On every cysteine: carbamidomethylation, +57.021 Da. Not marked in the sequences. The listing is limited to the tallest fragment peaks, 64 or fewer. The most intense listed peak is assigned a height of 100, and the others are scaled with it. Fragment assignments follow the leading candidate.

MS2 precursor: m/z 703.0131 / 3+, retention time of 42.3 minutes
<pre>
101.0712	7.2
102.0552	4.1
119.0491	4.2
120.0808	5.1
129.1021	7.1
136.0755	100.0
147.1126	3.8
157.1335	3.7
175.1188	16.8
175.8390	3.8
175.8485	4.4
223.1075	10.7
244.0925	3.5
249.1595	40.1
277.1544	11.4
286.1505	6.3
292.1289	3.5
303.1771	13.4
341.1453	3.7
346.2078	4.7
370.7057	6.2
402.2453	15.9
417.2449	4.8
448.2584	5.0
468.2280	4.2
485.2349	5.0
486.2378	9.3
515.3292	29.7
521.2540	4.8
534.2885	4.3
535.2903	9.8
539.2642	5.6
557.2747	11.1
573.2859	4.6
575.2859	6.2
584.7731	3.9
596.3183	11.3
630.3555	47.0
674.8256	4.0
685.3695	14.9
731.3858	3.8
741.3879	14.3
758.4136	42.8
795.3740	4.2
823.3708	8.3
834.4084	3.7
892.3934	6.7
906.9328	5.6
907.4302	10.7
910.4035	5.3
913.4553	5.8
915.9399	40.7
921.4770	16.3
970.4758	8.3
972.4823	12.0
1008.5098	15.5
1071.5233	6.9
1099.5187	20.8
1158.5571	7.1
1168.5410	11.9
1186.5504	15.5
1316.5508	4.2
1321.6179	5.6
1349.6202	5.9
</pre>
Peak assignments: [(175.1188, "y1"), (303.1771, "y2"), (402.2453, "y3"), (515.3292, "y4"), (630.3555, "y5"), (758.4136, "y6"), (921.4770, "y7"), (1008.5098, "y8"), (674.8256, "y12²⁺"), (834.4084, "y14²⁺"), (915.9399, "y15²⁺"), (972.4823, "y16²⁺"), (277.1544, "b2"), (596.3183, "b4"), (913.4553, "b7"), (970.4758, "b8"), (1099.5187, "b9"), (1186.5504, "b10"), (1349.6202, "b11"), (286.1505, "y2-NH3"), (741.3879, "y6-NH3"), (370.7057, "y6-H2O²⁺"), (906.9328, "y15-H2O²⁺"), (907.4302, "y15-NH3²⁺"), (1168.5410, "b10-H2O"), (584.7731, "b10-H2O²⁺"), (249.1595, "a2"), (1071.5233, "a9"), (1158.5571, "a10"), (1321.6179, "a11"), (244.0925, "internal QD"), (292.1289, "internal YQ"), (341.1453, "internal PGGE"), (101.0712, "immonium Q"), (102.0552, "immonium E"), (136.0755, "immonium Y")]
Best hit: YLYRYPGGESYQDLVQR [99%]
Modifications: none | Formula: C96H139N25O29 | Theoretical neutral mass: 2106.0171 Da

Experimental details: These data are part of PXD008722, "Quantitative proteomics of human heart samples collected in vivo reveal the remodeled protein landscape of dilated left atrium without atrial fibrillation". Taxon: Homo sapiens. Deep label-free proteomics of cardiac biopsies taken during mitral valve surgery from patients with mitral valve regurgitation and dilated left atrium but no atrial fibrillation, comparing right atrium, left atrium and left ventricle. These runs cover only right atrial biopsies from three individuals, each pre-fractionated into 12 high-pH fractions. Proteins were digested with trypsin. Run on Q Exactive, fragmented with HCD.